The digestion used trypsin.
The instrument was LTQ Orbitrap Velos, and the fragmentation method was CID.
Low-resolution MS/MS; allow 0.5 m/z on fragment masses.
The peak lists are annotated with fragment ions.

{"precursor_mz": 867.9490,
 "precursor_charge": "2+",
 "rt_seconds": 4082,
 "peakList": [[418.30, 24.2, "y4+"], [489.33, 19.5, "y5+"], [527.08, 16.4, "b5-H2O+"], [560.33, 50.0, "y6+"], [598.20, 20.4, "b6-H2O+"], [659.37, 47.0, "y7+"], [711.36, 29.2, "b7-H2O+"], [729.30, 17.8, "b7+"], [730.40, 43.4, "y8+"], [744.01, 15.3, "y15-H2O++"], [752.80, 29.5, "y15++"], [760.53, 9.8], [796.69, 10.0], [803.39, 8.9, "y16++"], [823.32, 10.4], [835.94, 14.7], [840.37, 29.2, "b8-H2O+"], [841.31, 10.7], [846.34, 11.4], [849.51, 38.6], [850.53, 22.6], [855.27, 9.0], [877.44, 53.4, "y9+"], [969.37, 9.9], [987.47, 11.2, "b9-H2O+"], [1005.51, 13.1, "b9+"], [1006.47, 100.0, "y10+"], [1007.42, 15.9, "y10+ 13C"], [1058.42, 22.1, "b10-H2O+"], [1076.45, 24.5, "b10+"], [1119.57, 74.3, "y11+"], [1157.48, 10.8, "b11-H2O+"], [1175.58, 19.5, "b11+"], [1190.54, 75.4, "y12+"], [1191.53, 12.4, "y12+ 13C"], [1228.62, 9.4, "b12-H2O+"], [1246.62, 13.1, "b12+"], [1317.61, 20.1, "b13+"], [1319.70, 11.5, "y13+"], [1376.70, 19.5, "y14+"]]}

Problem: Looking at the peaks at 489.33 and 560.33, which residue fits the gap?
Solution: A difference of 71.00 is observed; it matches alanine (A), residue mass 71.04.

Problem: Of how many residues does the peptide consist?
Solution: 17 residues long.

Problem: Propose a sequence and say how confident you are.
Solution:
1) ETQGEALEFAVAASALK (confidence 99%)

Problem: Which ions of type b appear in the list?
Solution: b7, b9, b10, b11, b12 and b13.

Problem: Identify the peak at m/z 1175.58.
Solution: m/z 1175.58 is labelled b11+, which refers to the first 11 residues (ETQGEALEFAV), charge 1+.